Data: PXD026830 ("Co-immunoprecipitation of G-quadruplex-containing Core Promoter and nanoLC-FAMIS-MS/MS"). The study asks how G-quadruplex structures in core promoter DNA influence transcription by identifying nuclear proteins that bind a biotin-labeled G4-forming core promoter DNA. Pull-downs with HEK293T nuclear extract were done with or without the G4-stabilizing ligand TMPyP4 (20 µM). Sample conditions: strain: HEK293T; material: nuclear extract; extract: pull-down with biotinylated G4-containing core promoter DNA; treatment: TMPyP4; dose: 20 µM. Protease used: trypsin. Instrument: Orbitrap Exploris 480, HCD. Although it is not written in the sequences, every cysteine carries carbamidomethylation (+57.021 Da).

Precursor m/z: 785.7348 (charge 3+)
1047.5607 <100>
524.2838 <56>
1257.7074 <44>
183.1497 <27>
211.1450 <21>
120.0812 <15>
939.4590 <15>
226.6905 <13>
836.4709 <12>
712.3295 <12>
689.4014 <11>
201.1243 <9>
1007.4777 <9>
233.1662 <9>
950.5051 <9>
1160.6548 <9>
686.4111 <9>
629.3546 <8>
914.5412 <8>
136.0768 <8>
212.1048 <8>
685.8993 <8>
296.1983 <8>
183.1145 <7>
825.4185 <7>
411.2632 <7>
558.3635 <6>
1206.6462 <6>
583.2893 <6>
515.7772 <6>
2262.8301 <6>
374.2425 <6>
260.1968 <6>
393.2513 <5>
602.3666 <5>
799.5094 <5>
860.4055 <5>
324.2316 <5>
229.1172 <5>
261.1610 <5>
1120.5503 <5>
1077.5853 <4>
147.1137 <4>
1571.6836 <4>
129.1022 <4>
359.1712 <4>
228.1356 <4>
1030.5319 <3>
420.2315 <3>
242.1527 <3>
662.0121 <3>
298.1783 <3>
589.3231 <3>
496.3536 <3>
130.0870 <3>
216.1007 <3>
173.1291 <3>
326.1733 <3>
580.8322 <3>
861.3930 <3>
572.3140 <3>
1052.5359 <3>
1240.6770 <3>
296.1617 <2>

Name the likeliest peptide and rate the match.
LFSAGLNGEIM[+15.9949]EYDLQALNIK
Probability correct: 0.99

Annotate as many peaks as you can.
y(1) +K: 147.11
y(2) +I: 260.20
y(3) +N: 374.24
y(5) +AL: 558.36
y(6) +Q: 686.41
y(7) +L: 799.51
y(8) +D: 914.54
y(9) +Y: 1077.59
y(10) +E: 1206.65
b(2) +LF: 261.16
y(1)-H2O: 129.10
y(1)-NH3: 130.09
a(2): 233.17
immonium F: 120.08
immonium Y: 136.08
Probable second peptide in the scan: ISLPLPNFSSLNLR, 2+, precursor 785.95. Ions: b(2) 201.12, b(4) 411.26, y(5) 602.37, y(6) 689.40, y(7) 836.47, y(8) 950.51, y(9) 1047.56, y(10) 1160.65, y(11) 1257.71